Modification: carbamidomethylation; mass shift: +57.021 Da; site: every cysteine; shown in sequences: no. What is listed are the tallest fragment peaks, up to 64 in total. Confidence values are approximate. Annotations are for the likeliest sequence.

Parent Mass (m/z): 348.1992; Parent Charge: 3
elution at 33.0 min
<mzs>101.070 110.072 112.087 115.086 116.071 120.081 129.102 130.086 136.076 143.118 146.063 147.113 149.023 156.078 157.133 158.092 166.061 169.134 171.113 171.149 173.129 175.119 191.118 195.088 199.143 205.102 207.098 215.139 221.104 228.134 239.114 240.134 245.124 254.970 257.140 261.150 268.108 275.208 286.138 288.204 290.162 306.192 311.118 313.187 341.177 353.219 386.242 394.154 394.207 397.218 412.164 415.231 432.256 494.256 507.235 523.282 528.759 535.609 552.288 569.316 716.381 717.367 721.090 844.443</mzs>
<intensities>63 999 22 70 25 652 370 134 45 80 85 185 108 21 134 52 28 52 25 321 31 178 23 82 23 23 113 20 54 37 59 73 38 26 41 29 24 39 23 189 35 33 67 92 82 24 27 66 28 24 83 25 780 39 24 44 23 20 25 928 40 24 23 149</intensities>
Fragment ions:
mz,ion
175.119,y1
432.256,y4
569.316,y5
716.381,y6
844.443,y8
199.143,b2
158.092,y1-NH3
245.124,y2-NH3
415.231,y4-NH3
552.288,y5-NH3
171.149,a2
143.118,internal GL-CO
171.113,internal GL
195.088,internal HG
228.134,internal VGA
110.072,Imm-H
112.087,Imm-R-NH3
120.081,Imm-F
Top candidate: VVGAFHGLSR, probability 99%
Theoretical neutral mass: 1041.5720 Da | Precursor mass error: +3.6 ppm | Backbone bonds with an ion: 5 of 9 | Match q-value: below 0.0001 | Measured neutral mass: 1041.576 Da | Order not shown by the fragments: G3-A4, G7-S9

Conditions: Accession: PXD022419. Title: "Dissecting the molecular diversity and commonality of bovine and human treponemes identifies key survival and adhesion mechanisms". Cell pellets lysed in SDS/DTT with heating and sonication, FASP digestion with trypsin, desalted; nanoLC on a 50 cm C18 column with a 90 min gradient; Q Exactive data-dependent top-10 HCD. Conditions of this sample: material: cell pellet. For digestion, trypsin was used. Spectra from Q Exactive.